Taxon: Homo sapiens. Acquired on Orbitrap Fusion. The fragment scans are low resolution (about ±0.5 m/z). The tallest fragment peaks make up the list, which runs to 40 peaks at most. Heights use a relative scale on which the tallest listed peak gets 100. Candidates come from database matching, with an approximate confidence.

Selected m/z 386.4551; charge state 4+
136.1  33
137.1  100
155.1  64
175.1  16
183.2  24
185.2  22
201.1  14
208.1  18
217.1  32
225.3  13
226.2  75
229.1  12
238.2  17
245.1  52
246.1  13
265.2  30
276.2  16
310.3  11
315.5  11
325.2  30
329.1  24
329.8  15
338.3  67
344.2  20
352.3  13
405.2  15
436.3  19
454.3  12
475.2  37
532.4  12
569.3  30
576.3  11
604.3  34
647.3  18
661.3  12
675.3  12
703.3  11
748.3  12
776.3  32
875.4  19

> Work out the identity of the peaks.
- y1-H2O, 137.1
- y2, 226.2
- y1, 155.1
- b4, 475.2
- b5, 604.3
- y3, 325.2
- y5, 569.3
- b8, 875.4
- y4-H2O, 436.3
- y2-H2O, 208.1
- b4(2+), 238.2
- b6(2+), 352.3
- a6, 675.3
- y4, 454.3
- a5, 576.3
- b6, 703.3

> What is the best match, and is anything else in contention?
R[+10.0083]K[+8.0142]GDEVDGVDEVAK[+8.0142]
Probability correct: 99%
Other candidates: none

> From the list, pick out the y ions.
y1, y2, y3, y4 and y5.

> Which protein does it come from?
Poly [ADP-ribose] polymerase 1 (PARP1, P09874), residues 208 to 221.

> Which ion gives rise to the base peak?
What appears at m/z 137.1 is y1-H2O, namely the last residue (K), charge 1+ after loss of water.

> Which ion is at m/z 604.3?
The identity of the m/z 604.3 peak is b5: the first 5 residues (RKGDE), charge 1+.